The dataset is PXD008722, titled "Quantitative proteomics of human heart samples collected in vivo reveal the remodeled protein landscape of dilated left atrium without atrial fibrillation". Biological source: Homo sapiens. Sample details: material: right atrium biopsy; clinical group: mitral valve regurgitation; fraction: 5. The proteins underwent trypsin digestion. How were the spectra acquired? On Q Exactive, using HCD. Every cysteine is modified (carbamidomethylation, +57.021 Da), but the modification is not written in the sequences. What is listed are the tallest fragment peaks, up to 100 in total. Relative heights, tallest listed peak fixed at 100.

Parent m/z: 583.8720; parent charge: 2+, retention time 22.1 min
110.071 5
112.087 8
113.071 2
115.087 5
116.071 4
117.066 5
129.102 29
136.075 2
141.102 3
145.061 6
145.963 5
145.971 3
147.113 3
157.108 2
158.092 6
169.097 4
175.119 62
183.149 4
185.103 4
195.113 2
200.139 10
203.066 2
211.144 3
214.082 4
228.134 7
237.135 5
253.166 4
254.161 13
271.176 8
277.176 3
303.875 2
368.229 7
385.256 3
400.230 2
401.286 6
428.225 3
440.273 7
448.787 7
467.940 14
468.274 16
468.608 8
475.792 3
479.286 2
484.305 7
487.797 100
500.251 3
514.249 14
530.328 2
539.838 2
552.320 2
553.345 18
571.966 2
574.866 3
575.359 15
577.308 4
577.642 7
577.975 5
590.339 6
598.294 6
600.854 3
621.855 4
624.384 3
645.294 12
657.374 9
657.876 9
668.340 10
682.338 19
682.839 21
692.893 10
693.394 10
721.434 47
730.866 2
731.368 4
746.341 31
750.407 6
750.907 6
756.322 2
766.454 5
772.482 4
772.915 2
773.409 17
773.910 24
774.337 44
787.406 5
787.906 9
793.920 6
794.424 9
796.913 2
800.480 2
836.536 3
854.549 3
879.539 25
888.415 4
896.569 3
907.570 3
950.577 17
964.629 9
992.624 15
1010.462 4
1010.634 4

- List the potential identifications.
  AKAPLRELLR, probability 99%

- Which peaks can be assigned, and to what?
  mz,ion
112.09,imm(R-NH3)
157.11,y1-H2O
158.09,y1-NH3
175.12,y1
200.14,b2
253.17,b3-H2O
271.18,b3
368.23,b4
401.29,y3
440.27,b8++
448.79,y7++
475.79,y8-NH3++
484.31,y8++
530.33,y4
539.84,y9-NH3++
574.87,parent-H2O++
575.36,parent-NH3++
766.45,b7
879.54,b8
896.57,y7
950.58,y8-NH3
964.63,a9
992.62,b9

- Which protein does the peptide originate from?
  Scaffold protein ILK (ILK, Q13418), residues 140 to 149.